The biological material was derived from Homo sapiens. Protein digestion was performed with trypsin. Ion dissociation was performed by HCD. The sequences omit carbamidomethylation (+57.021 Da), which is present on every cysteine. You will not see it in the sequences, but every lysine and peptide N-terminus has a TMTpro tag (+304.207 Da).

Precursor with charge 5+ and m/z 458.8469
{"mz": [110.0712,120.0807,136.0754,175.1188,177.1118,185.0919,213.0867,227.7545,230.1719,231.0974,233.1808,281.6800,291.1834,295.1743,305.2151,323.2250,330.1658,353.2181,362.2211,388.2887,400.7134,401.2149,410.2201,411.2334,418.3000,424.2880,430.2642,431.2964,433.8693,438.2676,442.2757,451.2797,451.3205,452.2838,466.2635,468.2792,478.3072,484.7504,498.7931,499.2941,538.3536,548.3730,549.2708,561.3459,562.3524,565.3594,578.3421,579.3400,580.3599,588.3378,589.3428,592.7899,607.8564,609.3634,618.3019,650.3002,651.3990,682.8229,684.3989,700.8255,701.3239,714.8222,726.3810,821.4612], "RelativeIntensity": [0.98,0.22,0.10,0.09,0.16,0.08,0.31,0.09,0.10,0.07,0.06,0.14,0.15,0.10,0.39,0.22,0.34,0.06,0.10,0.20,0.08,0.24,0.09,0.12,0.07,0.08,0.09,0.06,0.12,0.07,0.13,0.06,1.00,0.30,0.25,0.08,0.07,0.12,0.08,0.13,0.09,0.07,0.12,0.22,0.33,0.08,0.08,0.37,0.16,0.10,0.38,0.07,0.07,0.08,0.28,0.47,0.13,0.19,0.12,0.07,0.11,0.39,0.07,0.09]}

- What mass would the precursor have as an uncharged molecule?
  Computed: 2289.198 Da. Method: (m/z − 1.00728) × 5.

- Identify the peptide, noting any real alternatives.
  HIEHM(ox)ESDELGLQK
Estimated confidence: 99%

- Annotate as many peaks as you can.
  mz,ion
110.07,immonium H
281.68,y2-NH3++
305.22,tag ion
411.23,b4++
433.87,b8+++
442.28,b1
451.32,y1
484.75,b5++
549.27,b6++
562.35,y2-NH3
588.34,y8-H2O++
592.79,b7++
650.30,b8++
684.40,b3
714.82,b9++
821.46,b4

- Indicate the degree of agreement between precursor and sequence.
  Error in ppm: +2.7 (calculated m/z 458.8457).

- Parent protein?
  E3 ubiquitin-protein ligase BRE1B (RNF40, O75150), residues 426 to 439.

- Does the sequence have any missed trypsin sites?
  No missed sites.